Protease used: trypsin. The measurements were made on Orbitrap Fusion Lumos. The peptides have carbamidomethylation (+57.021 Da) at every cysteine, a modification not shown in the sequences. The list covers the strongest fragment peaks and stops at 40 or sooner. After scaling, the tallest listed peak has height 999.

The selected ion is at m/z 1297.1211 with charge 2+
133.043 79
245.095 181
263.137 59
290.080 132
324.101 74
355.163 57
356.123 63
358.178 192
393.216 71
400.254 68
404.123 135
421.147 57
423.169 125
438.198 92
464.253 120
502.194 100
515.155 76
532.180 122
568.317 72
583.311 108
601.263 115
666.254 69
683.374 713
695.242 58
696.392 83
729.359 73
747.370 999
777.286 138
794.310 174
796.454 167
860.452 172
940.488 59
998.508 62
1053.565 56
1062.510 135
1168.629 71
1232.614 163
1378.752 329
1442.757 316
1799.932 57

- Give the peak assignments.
  393.216 [y3+], 464.253 [y4+], 747.370 [y7+], 860.452 [y8+], 1062.510 [y10+], 1232.614 [y12+], 1442.757 [y14+], 1799.932 [y17+], 263.137 [b2+], 423.169 [b3+], 666.254 [b5+], 794.310 [b6+], 400.254 [y4-CH4SO+], 683.374 [y7-CH4SO+], 729.359 [y7-H2O+], 796.454 [y8-CH4SO+], 998.508 [y10-CH4SO+], 1378.752 [y14-CH4SO+], 777.286 [b6-NH3+], 245.095 [internal-PM(ox)], 290.080 [internal-CE], 324.101 [internal-YC], 355.163 [internal-PGEA], 358.178 [internal-PM(ox)L], 404.123 [internal-CEN], 502.194 [internal-PGEAM(ox)], 532.180 [internal-CENQ], 568.317 [internal-PM(ox)LPI], 583.311 [internal-PIGLSD], 601.263 [internal-PGEAM(ox)V], 133.043 [imm(C(cam))]

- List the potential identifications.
  VYCENQPM(ox)LPIGLSDIPGEAM(ox)VK
Confidence in the match: 99%